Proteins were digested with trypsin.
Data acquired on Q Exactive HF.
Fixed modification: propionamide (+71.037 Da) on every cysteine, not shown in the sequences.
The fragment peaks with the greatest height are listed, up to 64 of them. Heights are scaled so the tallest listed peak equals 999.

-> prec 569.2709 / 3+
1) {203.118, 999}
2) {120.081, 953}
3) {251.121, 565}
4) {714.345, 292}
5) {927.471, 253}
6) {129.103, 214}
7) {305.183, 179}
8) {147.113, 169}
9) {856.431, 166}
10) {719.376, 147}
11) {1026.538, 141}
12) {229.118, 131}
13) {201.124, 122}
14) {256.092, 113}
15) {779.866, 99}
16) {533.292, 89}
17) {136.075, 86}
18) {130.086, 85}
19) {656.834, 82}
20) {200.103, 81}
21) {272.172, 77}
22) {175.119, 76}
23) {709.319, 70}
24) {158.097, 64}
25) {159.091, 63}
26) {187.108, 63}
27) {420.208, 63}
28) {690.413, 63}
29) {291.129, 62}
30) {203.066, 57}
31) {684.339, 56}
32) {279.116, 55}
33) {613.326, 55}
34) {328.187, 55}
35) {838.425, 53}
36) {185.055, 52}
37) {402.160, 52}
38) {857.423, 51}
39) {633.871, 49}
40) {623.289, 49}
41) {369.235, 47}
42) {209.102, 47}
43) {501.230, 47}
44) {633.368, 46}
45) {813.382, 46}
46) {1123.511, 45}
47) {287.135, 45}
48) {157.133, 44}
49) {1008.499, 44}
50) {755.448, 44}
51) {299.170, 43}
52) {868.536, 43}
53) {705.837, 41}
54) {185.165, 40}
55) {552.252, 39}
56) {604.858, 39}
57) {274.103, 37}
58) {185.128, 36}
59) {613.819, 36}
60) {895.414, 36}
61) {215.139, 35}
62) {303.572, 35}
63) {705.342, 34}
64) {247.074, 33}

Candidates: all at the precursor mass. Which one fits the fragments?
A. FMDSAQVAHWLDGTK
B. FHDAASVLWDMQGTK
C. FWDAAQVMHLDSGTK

The peptide is FMDSAQVAHWLDGTK (A).

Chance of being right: 0.99
Peaks accounted for: [(147.113, "y1"), (305.183, "y3"), (420.208, "y4"), (533.292, "y5"), (719.376, "y6"), (856.431, "y7"), (927.471, "y8"), (1026.538, "y9"), (613.326, "y11²⁺"), (656.834, "y12²⁺"), (714.345, "y13²⁺"), (779.866, "y14²⁺"), (279.116, "b2"), (129.103, "y1-H2O"), (130.086, "y1-NH3"), (838.425, "y7-H2O"), (705.342, "y13-H2O²⁺"), (705.837, "y13-NH3²⁺"), (251.121, "a2"), (185.055, "DS-H2O internal"), (200.103, "AQ internal"), (201.124, "LD-CO internal"), (203.066, "DS internal"), (209.102, "AH internal"), (229.118, "LD internal"), (247.074, "MD internal"), (256.092, "DSA-H2O internal"), (274.103, "DSA internal"), (287.135, "SAQ internal"), (299.170, "AQV internal"), (402.160, "DSAQ internal"), (552.252, "HWLD internal"), (120.081, "Imm-F"), (159.091, "Imm-W")]